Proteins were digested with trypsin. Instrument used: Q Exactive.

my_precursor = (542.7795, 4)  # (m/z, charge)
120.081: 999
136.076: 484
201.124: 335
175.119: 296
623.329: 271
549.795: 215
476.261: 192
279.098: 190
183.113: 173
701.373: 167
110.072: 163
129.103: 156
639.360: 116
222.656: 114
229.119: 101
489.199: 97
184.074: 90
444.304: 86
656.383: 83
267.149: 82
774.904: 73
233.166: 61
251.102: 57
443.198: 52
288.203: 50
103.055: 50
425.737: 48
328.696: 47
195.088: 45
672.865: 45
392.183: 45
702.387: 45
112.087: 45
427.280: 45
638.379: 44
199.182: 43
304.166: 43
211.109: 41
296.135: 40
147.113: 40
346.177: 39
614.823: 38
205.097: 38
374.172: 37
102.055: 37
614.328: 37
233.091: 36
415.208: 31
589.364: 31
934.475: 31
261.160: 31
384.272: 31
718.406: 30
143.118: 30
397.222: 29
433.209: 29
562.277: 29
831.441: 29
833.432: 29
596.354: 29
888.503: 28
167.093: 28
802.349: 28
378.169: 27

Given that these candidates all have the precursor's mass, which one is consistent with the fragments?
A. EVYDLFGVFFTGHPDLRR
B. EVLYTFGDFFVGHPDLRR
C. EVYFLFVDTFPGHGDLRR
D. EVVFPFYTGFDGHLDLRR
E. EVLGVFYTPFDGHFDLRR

Candidate A. Number of matched b and y ions: 16 for A, 8 for B, 5 for C, 4 for D and 4 for E.

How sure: confident, 99%
Interpreted peaks:
102.06,a1
110.07,Imm-H
112.09,Imm-R-NH3
120.08,Imm-F
136.08,Imm-Y
167.09,internal-GH-CO
175.12,y1
195.09,internal-GH
201.12,a2
205.10,internal-FG
211.11,b2-H2O
222.66,y3++
229.12,b2
233.17,internal-LF-CO
251.10,internal-YD-CO
261.16,internal-LF
279.10,internal-YD
296.14,internal-TGH
304.17,internal-FGV
328.70,y5++
374.17,b3-H2O
378.17,internal-VYD
392.18,b3
397.22,y6++
425.74,y7++
427.28,y3-NH3
433.21,internal-DLFG
444.30,y3
476.26,y8++
489.20,b4-H2O
549.80,y9++
614.33,y10-H2O++
614.82,y10-NH3++
623.33,y10++
638.38,y5-H2O
639.36,y5-NH3
656.38,y5
672.87,y11++
701.37,y12++
774.90,y13++
831.44,y14++
833.43,y7-NH3